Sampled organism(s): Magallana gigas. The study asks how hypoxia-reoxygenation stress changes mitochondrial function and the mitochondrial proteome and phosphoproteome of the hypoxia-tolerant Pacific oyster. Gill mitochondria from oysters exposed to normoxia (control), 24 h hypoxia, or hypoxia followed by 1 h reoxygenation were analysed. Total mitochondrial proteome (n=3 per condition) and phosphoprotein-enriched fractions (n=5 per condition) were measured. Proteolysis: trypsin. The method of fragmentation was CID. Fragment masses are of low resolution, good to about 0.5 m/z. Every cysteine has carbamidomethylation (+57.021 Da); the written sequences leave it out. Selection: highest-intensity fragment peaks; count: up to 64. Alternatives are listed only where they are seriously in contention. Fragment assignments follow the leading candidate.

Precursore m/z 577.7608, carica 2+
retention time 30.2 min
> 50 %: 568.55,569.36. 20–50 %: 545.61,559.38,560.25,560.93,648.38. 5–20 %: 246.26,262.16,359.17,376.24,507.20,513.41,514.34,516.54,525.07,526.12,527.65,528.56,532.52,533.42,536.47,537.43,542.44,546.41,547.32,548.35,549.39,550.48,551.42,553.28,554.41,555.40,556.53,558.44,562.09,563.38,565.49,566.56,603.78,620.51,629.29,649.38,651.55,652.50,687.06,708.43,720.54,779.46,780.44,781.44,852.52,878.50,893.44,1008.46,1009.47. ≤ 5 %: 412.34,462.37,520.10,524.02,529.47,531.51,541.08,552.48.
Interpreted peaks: 246.26 (y2); 262.16 (b2); 359.17 (b3-NH3); 376.24 (b3); 507.20 (b4); 547.32 (y5); 568.55 (p-H2O 2+); 648.38 (y6); 649.38 (y6 iso1); 779.46 (y7); 780.44 (y7 iso1); 893.44 (y8); 1008.46 (b9)
Top hit: M[Oxidation]NNMTSDVVK
Reliability: 98%
Modified residues: oxidation on M1; Precursor mass error: -3.2 ppm; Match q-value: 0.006